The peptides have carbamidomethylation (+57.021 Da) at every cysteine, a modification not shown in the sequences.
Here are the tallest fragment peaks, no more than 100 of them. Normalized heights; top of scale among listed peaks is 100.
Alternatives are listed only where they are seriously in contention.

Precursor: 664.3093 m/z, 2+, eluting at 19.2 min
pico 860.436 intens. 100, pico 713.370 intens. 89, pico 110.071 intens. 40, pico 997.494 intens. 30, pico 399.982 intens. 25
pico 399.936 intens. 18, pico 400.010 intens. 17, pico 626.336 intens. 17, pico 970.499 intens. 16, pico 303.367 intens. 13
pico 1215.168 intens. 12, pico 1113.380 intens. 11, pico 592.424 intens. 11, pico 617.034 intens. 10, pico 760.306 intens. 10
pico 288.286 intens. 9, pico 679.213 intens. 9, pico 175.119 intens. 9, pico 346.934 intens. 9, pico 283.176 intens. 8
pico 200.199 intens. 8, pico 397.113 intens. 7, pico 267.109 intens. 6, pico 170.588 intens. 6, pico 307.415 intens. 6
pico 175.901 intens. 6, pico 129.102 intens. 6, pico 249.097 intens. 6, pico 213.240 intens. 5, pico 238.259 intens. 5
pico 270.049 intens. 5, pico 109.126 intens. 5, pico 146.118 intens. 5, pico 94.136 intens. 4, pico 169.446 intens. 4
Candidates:
  NSEHFSHNTVR (0.99)
Modifications: none
Calculated monoisotopic mass: 1326.6065 Da
Matched intensity: 54%
Backbone bonds with an ion: 5 of 10
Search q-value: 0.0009
Observed mass: 1326.604 Da
Order taken from the database: N1-E3, H7-V10
Marked peaks:
110.071	Imm-H
175.119	y1
249.097	internal-EH-H2O
267.109	internal-EH
626.336	y5
713.370	y6
860.436	y7
997.494	y8

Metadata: The sample originates from Schistosoma mansoni. Proteolysis: trypsin. Acquisition was done on Q Exactive HF.